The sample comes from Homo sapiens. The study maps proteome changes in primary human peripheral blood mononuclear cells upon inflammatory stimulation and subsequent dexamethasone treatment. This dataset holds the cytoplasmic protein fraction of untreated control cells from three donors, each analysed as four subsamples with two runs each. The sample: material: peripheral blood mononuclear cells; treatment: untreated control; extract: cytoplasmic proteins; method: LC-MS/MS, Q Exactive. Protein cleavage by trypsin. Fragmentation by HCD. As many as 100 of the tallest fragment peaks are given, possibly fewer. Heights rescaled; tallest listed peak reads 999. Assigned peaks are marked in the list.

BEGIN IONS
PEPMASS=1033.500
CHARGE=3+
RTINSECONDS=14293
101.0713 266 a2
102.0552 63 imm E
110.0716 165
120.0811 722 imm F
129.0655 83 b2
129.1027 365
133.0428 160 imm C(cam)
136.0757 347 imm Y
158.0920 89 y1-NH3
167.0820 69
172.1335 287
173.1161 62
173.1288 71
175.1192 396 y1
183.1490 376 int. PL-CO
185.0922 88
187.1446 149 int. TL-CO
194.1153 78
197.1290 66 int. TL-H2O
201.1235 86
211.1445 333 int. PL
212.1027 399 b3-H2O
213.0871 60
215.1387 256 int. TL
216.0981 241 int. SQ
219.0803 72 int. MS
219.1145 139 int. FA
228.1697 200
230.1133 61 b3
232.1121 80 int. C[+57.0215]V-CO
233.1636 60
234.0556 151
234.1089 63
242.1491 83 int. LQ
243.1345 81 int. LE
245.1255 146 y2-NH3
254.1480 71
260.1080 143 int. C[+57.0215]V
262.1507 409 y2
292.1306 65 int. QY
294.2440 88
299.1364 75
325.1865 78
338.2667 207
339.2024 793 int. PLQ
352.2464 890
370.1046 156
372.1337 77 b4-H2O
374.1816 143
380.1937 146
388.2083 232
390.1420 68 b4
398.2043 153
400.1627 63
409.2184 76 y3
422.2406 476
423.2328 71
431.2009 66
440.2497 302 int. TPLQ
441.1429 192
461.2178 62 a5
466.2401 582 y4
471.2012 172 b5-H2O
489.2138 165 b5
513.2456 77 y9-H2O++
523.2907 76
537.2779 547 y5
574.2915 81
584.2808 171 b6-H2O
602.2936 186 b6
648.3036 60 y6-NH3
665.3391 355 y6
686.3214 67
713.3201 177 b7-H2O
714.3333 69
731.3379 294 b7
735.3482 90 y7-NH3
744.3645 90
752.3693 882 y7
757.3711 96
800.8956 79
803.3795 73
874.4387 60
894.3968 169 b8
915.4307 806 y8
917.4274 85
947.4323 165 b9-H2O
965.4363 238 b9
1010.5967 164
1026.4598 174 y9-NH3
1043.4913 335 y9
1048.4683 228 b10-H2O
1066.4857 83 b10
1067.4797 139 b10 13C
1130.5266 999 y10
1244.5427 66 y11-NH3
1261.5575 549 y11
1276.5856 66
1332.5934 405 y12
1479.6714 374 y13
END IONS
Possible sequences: {"AGTC[+57.0215]VLEYATPLQTLFAMSQYSQAGFSR at M+1": 0.90}
Modifications: carbamidomethylation on C4
Chemical formula: C137H209N35O43S2
Monoisotopic mass: 3096.4685 Da
Explained intensity: 72%
Organism: Homo sapiens
Precursor neutral mass: 3097.478 Da (M+1 peak)
Residues the ladder does not order: A1-G2, P11-L15